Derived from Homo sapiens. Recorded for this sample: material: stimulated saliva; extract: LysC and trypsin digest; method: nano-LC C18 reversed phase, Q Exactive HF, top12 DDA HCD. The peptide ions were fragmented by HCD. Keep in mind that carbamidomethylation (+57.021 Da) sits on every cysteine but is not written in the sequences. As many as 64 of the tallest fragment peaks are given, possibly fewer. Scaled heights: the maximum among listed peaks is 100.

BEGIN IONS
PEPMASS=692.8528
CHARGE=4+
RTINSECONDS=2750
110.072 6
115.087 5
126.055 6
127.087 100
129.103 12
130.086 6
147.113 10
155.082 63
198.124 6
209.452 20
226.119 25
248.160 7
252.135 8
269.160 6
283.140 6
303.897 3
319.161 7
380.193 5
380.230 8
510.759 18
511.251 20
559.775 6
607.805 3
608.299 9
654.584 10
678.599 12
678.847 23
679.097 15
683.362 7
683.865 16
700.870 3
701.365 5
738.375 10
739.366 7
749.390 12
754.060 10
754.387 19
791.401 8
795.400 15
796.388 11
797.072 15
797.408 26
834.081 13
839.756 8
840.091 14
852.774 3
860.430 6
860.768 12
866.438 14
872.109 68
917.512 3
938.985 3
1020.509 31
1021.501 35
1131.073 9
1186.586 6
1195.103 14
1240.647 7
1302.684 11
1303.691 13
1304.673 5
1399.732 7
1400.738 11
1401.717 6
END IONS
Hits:
1. GPPQQGGNRPQ[Deamidated]GPPPPGKPQGPPPQGDK (50%)
2. GPPQQGGNRPQGPPPPGKPQ[Deamidated]GPPPQGDK (25%)
3. GPPQQGGN[Deamidated]RPQGPPPPGKPQGPPPQGDK (15%)
4. GPPQQGGNRPQGPPPPGKPQGPPPQ[Deamidated]GDK (5%)
Precursor neutral mass: 2767.382 Da
Ion assignments, taking the likeliest candidate:
ion	m/z
a2	127.087
y26^3	872.109
b2	155.082
y10	1020.509
y24^3 M+1	797.408
int. PQ	226.119
y27^4 M+1	678.847
y23^3	754.387
y10^2	510.759
y8	795.400
y27^4 M+2	679.097
y24^3	797.072
b18-17^2	866.438
y25^3 M+1	840.091
y24^2	1195.103
y13 M+1	1303.691
y27^4	678.599
y1-18	129.103
y13	1302.684
y14 M+1	1400.738
y1	147.113
y7	738.375
y23^2	1131.073
int. PPGK	380.230
b3	252.135
y25^3	839.756
y3	319.161
y14	1399.732
y24-17^2	1186.586
int. PQ-28	198.124
b11^2	559.775
y1-17	130.086
int. PQG	283.140
b4	380.193
y19^2	938.985